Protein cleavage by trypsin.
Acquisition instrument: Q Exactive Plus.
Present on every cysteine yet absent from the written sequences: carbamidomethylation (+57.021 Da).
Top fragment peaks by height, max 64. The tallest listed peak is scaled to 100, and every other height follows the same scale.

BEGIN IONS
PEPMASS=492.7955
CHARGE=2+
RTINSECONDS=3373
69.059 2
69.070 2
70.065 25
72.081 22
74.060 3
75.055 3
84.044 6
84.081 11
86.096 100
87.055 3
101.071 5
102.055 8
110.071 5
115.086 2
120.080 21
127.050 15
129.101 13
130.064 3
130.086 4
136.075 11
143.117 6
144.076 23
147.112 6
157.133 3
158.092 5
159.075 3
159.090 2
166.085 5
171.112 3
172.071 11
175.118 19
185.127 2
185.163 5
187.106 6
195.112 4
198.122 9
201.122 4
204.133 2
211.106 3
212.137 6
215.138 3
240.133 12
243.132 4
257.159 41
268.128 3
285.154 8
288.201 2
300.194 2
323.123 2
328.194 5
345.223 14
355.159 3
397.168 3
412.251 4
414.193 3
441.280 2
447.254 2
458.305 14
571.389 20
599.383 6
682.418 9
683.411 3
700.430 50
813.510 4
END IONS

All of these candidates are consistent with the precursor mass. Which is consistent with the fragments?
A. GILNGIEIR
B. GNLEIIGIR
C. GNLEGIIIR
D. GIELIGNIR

Candidate B.

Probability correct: 0.99
Explained peaks:
175.12	y1
288.20	y2
345.22	y3
458.31	y4
571.39	y5
700.43	y6
813.51	y7
172.07	b2
285.15	b3
414.19	b4
158.09	y1-NH3
328.19	y3-NH3
441.28	y4-NH3
682.42	y6-H2O
268.13	b3-NH3
397.17	b4-NH3
144.08	a2
257.16	a3
143.12	IG-CO internal
171.11	IG internal
215.14	LE-CO internal
243.13	LE internal
84.04	imm E-H2O
86.10	imm L/I
87.06	imm N
102.06	imm E